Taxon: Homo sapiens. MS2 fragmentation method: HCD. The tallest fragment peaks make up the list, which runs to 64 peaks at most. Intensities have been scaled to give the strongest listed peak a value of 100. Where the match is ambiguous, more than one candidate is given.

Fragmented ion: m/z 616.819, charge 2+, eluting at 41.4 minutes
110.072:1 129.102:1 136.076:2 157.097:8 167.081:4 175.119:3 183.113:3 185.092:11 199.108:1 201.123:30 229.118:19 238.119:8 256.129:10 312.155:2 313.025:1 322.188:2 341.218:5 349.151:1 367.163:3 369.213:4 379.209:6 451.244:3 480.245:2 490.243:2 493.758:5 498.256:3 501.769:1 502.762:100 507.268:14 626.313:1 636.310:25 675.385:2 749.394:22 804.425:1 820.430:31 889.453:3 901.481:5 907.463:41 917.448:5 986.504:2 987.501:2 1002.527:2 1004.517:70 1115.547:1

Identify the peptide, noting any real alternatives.
#1 VEPSALEQGFR (0.99)

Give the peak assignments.
502.762 (y9++), 1004.517 (y9), 907.463 (y8), 820.430 (y7), 201.123 (a2), 636.310 (y5), 749.394 (y6), 229.118 (b2), 507.268 (y4), 185.092 (int(PS)), 256.129 (int(PSA)), 238.119 (int(PSA-H2O)), 157.097 (int(PS-CO)), 379.209 (y3), 493.758 (y9-H2O++), 369.213 (int(PSAL)), 167.081 (int(PS-H2O)), 498.256 (int(PSALE)), 175.119 (y1), 889.453 (y8-H2O), 987.501 (y9-H2O isotope), 322.188 (y2), 986.504 (y9-H2O), 490.243 (y4-NH3), 1115.547 (y10-H2O), 626.313 (int(PSALEQ))

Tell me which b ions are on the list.
b2.

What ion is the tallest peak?
At m/z 502.762 the ion is y9++, which denotes the last 9 residues (PSALEQGFR), charge 2+.